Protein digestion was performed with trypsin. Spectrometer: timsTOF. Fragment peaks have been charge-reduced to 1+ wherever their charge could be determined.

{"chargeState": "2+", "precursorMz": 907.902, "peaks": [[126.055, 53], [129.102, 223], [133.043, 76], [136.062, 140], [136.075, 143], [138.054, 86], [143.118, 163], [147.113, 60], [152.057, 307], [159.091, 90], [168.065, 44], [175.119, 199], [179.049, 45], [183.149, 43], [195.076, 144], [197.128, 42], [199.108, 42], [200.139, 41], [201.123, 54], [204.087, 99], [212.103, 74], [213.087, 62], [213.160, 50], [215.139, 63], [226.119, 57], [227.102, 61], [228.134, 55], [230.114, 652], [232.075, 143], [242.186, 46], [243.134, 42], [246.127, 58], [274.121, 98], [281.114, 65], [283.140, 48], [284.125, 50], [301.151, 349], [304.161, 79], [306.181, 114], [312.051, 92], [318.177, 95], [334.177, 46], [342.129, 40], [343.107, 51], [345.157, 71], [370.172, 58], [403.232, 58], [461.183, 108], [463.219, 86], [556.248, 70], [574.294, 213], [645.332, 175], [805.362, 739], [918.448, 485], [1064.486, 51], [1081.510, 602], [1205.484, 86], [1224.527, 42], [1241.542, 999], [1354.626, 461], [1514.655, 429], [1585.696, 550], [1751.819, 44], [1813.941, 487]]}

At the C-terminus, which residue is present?
R (arginine).

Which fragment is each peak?
mz,ion
133.043,immonium C(cam)
136.075,immonium Y
175.119,y1
212.103,b2-18
213.087,b2-17
230.114,b2
232.075,AC[+57.0215] internal
246.127,C[+57.0215]L-28 internal
274.121,C[+57.0215]L internal
283.140,b3-18
284.125,b3-17
301.151,b3
304.161,y2
345.157,AC[+57.0215]L internal
403.232,y3
461.183,b4
574.294,y5
645.332,y6
805.362,y7
918.448,y8
1064.486,y9-17
1081.510,y9
1241.542,y10
1354.626,y11
1514.655,y12
1585.696,y13

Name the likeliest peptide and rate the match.
TQAC[+57.0215]LC[+57.0215]YIC[+57.0215]AGNVER
Confidence in the match: 99%
Runners-up: none

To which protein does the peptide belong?
Protein transport protein Sec31A (Sec31a, Q3UPL0), residues 685 to 699.

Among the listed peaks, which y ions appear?
y1, y2, y3, y5, y6, y7, y8, y9, y10, y11, y12 and y13.